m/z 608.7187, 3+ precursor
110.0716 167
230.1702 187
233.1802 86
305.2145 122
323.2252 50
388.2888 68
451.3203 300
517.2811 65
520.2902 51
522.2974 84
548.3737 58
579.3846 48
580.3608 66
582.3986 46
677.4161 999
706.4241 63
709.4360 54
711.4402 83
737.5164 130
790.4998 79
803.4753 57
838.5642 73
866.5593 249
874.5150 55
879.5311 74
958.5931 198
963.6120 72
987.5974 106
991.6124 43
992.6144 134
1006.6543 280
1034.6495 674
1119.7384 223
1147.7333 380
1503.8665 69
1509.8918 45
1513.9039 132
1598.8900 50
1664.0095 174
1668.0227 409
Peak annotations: 451.3203 = y_1 +K(+304.21) | 580.3608 = y_2 +E | 677.4161 = y_3 +P | 790.4998 = y_4 +I | 958.5931 = y_6 +PA | 737.5164 = b_1 +(+304.21)-K(+304.21) | 866.5593 = b_2 +E | 963.6120 = b_3 +P | 1034.6495 = b_4 +A | 1147.7333 = b_5 +I | 838.5642 = a_2 | 1006.6543 = a_4 | 1119.7384 = a_5 | 305.2145 = whole tag
Match: (+304.21)-K(+304.21)EPAIPEK(+304.21)
Confidence: confident
Runners-up: n/a
Modified residues: a TMTpro tag on the N-terminus, a TMTpro tag on K1 and a TMTpro tag on K8
Chemical formula: C65[13C]21H145N13[15N]6O22
Explained intensity: 61%
Bonds covered: 7 of 7
Protein: Xin actin-binding repeat-containing protein 2 (XIRP2, A0A9F2R0K0)
Location: 2988-2995
Protein's organism: Python bivittatus
Measured neutral mass: 1823.134 Da
Stretches of unproven order: none

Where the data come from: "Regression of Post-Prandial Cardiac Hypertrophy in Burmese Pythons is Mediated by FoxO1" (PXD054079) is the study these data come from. The sample material stems from Python bivittatus. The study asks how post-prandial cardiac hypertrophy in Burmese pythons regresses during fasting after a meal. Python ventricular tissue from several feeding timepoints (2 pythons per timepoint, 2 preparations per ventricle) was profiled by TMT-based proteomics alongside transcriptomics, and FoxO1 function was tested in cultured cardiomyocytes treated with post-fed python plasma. Recorded for this sample: material: heart ventricle tissue; mixed: pooled feeding timepoints (TMT multiplex). The digestion used trypsin. The measurements were made on Q Exactive HF-X. Fragments with a clear isotope pattern were recalculated as singly charged ions.